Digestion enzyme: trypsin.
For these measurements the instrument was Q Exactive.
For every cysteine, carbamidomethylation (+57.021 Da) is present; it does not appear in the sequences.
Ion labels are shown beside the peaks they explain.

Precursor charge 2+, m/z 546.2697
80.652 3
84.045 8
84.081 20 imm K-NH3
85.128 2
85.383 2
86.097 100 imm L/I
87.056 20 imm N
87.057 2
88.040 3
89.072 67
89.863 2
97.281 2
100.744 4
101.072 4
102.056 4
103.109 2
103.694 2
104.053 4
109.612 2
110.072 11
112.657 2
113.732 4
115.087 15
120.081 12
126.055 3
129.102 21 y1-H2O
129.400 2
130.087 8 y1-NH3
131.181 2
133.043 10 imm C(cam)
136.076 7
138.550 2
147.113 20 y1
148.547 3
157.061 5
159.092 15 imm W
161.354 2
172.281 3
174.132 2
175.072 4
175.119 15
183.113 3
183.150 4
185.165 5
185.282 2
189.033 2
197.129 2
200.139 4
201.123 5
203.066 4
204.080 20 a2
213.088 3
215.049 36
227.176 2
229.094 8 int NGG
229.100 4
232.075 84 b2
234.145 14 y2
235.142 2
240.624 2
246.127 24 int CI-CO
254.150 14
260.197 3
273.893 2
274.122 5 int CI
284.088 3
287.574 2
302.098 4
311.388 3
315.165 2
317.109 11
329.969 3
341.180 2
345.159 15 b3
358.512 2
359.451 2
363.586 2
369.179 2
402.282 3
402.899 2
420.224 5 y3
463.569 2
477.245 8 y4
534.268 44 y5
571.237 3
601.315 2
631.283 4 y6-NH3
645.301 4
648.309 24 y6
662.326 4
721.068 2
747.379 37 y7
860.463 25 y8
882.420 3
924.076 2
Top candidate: ACIVNGGWSK (almost certain)
Modified residues: only the fixed ones
Monoisotopic mass: 1090.5230 Da
Precursor mass error: +1.7 ppm
Bonds covered: 8 of 9
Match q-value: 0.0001
Measured neutral mass: 1090.525 Da